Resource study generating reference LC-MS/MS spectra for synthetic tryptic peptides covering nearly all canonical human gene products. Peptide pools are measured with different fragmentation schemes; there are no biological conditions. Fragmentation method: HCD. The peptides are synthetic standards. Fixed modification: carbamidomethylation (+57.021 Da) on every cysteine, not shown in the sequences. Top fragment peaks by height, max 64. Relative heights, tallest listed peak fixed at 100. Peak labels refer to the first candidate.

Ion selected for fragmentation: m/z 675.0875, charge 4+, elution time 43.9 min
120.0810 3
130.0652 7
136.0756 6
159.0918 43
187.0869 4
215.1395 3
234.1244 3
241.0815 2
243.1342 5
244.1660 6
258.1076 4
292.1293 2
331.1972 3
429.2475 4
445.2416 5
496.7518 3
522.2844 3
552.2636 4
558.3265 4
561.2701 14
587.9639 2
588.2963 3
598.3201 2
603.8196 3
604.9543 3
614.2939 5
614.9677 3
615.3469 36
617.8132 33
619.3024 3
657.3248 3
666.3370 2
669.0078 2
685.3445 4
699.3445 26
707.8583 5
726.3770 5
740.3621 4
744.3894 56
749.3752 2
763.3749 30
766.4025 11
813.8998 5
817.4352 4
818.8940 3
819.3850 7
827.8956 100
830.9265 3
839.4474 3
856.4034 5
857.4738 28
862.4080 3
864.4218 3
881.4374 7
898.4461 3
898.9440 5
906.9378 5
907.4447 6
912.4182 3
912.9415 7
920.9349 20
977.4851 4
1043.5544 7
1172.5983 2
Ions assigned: y(2) (244.1660); y(3) (331.1972); y(4) (445.2416); y(5) (558.3265); y(6) (615.3469); y(7) (744.3894); y(8) (857.4738); y(9) (1043.5544); y(9)^2+ (522.2844); y(10) (1172.5983); b(9)^2+ (496.7518); b(10)^2+ (561.2701); b(11)^2+ (617.8132); b(12)^2+ (699.3445); b(13)^2+ (763.3749); b(14)^2+ (827.8956); b(14)^3+ (552.2636); b(15)^2+ (920.9349); b(15)^3+ (614.2939); b(16)^2+ (977.4851); y(6)-NH3 (598.3201); y(7)-H2O (726.3770); b(14)-H2O^2+ (818.8940); b(14)-NH3^2+ (819.3850); b(15)-NH3^2+ (912.4182); internal EL-CO (215.1395); internal EL (243.1342); internal QE (258.1076); internal YQ (292.1293); Imm-Y (136.0756); Imm-W (159.0918)
Suggested sequence: RPESSAHVQELYQEWLEGINSPK
Reliability: 99%
Alternative assignments: none found
Error: +0.5 ppm; Bonds covered: 13 of 22